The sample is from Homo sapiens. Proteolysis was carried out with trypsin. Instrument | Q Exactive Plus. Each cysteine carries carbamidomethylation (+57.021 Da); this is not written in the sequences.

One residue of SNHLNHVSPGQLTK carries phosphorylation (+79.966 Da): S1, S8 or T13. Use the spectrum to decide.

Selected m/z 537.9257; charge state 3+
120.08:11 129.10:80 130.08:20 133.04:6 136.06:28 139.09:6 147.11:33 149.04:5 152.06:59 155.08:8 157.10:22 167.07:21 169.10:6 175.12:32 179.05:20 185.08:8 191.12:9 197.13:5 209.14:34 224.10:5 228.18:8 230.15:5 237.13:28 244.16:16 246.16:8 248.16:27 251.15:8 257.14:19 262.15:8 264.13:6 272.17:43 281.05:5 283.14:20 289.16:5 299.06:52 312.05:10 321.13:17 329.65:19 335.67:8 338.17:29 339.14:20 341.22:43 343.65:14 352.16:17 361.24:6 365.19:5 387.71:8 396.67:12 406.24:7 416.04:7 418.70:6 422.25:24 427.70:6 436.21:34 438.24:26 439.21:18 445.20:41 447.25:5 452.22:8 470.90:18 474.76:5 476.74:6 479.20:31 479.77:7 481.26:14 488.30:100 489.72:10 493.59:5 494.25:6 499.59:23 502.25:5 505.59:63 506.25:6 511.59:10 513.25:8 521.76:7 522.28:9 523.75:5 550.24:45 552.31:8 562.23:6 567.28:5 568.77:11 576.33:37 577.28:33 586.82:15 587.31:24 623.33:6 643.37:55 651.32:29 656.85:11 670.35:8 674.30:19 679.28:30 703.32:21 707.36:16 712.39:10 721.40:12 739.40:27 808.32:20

y2 at 248.16, y3 at 361.24 and y6 at 643.37 can be matched with the modification on S8, but not with it on T13. The fragment evidence, b3 at 339.14, b6(2+) at 352.16 and b6 at 703.32, agrees with S8 but not with S1. The modification is placed on S8, which gives SNHLNHVS(ph)PGQLTK.

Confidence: 99%
Marked peaks:
129.10,y1-18
130.08,y1-17
147.11,y1
230.15,y2-18
248.16,y2
283.14,internal-PGQ
321.13,b3-18
339.14,b3
343.65,b6-17(2+)
352.16,b6(2+)
361.24,y3
365.19,internal-NHL
406.24,y8-98(2+)
436.21,b8-98(2+)
452.22,b4
470.90,y12(3+)
474.76,y9-98(2+)
513.25,b10-98(2+)
523.75,y9(2+)
562.23,b10(2+)
577.28,b11-98(2+)
643.37,y6
656.85,y12-98(2+)
674.30,b12-17(2+)
703.32,b6
712.39,y7-98